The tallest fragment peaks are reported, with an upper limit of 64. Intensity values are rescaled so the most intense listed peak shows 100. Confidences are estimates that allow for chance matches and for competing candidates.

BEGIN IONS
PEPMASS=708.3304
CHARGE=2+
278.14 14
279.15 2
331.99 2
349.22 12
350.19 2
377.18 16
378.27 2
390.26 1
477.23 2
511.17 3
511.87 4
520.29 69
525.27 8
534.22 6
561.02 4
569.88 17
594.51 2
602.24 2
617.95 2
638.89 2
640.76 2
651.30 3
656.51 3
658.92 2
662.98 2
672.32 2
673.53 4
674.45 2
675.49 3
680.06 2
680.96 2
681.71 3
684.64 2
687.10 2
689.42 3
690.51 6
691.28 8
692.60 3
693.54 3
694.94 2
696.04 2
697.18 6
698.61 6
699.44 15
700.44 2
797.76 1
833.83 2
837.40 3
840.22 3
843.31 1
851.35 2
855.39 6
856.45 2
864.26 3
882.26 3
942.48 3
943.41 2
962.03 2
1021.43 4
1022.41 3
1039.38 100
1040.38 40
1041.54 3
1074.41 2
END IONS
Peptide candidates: {"GGYVPSGTYGSNTR": 0.99}
Mods: none; Monoisotopic mass: 1414.6477 Da; Precursor error: -1.0 ppm; Precursor neutral mass: 1414.646 Da
Identified fragments: 477.23 = y4, 534.22 = y5, 697.18 = y6, 855.39 = y8, 942.48 = y9, 1039.38 = y10, 520.29 = y10++, 569.88 = y11++, 651.30 = y12++, 278.14 = b3, 377.18 = b4, 882.26 = b9, 837.40 = y8-H2O, 1021.43 = y10-H2O, 864.26 = b9-H2O, 349.22 = a4, 691.28 = a8, 699.44 = parent-H2O++, 378.27 = b4 isotope, 856.45 = y8 isotope, 943.41 = y9 isotope, 1040.38 = y10 isotope

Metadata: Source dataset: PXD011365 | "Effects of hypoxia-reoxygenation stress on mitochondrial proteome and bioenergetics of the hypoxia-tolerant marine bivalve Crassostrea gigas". The sample is from Magallana gigas. Recorded for this sample: material: gill mitochondria; extract: phosphoprotein-enriched mitochondrial proteins. Protease: trypsin. Low-resolution MS/MS; allow 0.5 m/z on fragment masses.